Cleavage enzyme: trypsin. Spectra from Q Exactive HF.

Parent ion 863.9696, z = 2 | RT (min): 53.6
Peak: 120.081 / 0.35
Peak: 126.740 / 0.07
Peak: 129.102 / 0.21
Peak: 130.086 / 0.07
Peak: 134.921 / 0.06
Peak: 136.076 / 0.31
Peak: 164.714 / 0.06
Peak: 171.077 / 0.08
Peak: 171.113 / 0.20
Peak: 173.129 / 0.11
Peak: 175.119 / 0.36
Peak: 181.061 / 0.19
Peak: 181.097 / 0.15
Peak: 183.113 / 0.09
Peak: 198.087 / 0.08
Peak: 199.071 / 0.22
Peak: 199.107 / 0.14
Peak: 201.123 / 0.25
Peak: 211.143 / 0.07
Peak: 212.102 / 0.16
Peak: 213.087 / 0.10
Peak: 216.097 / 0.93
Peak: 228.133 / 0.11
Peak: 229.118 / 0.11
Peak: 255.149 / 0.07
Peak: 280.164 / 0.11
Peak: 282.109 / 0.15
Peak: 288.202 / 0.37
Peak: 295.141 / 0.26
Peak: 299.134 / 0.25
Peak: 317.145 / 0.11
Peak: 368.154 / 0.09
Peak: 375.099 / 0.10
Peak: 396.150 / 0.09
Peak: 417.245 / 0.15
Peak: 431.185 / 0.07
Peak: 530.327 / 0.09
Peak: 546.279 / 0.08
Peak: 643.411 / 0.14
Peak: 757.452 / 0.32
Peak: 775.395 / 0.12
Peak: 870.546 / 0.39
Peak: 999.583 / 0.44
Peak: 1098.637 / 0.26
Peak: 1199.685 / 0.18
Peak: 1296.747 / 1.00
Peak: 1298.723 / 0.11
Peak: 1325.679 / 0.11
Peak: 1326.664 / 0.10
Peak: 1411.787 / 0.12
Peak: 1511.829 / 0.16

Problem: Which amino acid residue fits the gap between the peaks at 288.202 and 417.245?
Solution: The residue matching the gap of 129.043 is glutamate (E), residue mass 129.043.

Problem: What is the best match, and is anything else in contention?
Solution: SQTNPTVELNLLELR
P(correct): 0.99

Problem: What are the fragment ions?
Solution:
ion	m/z
int(PT-CO)	171.11
int(TV-CO)	173.13
y1	175.12
int(PT-H2O)	181.10
int(TV-H2O)	183.11
b2-H2O	198.09
b2-NH3	199.07
int(PT)	199.11
int(TV)	201.12
int(NP)	212.10
b2	216.10
int(LN)	228.13
int(VE)	229.12
y2	288.20
b3-H2O	299.13
b3	317.15
y3	417.25
b4	431.19
y4	530.33
y5	643.41
y6	757.45
y7	870.55
y8	999.58
y9	1098.64
y10	1199.69
y11	1296.75
y13	1511.83

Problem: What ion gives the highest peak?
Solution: Identity of m/z 1296.747: y11 - the last 11 residues (PTVELNLLELR), charge 1+.

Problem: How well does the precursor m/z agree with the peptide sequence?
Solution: The m/z should be 863.9703 in theory, so the error is -0.8 ppm.

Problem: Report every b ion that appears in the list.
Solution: b2, b3 and b4.